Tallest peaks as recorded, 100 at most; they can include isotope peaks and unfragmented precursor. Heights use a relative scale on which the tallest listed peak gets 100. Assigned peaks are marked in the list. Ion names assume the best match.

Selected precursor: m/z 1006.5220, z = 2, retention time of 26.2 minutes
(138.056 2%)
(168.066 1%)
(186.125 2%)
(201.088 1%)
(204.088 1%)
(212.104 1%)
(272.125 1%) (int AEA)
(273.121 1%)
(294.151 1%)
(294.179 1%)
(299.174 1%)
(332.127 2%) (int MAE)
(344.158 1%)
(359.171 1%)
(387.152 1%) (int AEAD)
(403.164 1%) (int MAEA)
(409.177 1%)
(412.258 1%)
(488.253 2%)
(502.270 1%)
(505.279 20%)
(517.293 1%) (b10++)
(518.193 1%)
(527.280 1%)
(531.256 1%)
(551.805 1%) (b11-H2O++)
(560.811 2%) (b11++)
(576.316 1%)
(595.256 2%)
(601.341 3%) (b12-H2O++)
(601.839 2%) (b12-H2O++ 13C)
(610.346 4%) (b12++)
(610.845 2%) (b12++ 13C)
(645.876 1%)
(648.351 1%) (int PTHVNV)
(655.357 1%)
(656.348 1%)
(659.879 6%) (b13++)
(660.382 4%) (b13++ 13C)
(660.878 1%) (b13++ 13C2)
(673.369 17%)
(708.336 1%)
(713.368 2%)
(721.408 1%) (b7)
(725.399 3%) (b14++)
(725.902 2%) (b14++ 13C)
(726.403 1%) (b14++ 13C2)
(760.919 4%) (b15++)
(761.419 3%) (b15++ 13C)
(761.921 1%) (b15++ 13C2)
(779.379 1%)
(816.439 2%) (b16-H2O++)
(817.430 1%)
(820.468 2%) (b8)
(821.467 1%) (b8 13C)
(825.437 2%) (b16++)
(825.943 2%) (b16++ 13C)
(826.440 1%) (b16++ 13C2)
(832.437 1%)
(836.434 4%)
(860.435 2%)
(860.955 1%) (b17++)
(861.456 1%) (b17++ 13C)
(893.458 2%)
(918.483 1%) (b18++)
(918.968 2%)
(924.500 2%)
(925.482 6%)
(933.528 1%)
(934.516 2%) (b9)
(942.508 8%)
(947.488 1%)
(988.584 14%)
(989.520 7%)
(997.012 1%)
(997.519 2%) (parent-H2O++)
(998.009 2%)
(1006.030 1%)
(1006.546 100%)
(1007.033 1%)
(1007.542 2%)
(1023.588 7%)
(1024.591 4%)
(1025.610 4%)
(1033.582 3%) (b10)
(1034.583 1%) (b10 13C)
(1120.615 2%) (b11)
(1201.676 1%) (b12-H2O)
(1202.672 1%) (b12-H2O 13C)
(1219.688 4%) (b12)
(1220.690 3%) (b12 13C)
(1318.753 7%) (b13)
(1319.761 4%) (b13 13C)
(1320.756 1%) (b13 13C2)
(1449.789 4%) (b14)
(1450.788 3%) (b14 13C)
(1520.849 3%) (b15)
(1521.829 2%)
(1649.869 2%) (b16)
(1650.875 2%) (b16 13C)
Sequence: LSGKPTHVNVSVVMAEADGT [almost certain]
Molecular formula: C85H142N24O30S
Calculated monoisotopic mass: 2011.0044 Da
Precursor error: +12.4 ppm
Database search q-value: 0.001
Order not fixed by the main ion series: L1-H7, G19-T20

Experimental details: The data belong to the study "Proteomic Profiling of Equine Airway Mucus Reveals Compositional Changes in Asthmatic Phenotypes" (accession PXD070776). The material is from Equus caballus. Experimental condition: material: airway mucus from bronchoalveolar lavage fluid; extract: Alcian Blue precipitated mucus pellet, FASP tryptic digest. Enzymatic digestion was performed using trypsin. Acquired on Q Exactive HF with HCD.